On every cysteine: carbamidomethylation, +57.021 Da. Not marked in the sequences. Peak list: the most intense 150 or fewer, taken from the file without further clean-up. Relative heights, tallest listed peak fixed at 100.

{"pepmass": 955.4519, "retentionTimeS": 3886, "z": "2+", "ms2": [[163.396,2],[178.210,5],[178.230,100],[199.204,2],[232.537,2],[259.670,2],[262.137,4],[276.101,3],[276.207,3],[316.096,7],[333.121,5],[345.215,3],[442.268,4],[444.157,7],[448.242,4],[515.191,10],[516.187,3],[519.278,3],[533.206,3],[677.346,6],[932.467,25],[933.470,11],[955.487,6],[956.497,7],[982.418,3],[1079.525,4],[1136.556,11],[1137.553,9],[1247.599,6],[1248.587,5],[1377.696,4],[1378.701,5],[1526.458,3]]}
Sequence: EGM[+15.9949]QALQGFPSASAASVDK, strong
PTMs: oxidation on M3
Monoisotopic mass: 1908.8887 Da
Mass error: +0.3 ppm
Share of listed intensity explained: 45%
Backbone bonds with an ion: 8 of 18
Observed mass: 1908.889 Da
Order not fixed by the main ion series: E1-A5, L6-Q7, P10-A12, S13-A14, S16-V17, D18-K19
Peak annotations: y2 (262.14), b3-H2O (316.10), int(GM[+15.9949]Q) (333.12), b4-H2O (444.16), y4 (448.24), b5-H2O (515.19), y5 (519.28), b5 (533.21), y7 (677.35), y10 (932.47), y10+i (933.47), y11 (1079.53), y12 (1136.56), y12+i (1137.55), y13-NH3 (1247.60), y14 (1377.70), y14+i (1378.70)

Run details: Species of origin: Arabidopsis thaliana. Sample details: strain: Col-0; method: IP-MS, 140 min gradient, Orbitrap. Enzyme used for proteolysis: trypsin. The technique used to fragment the peptides was HCD.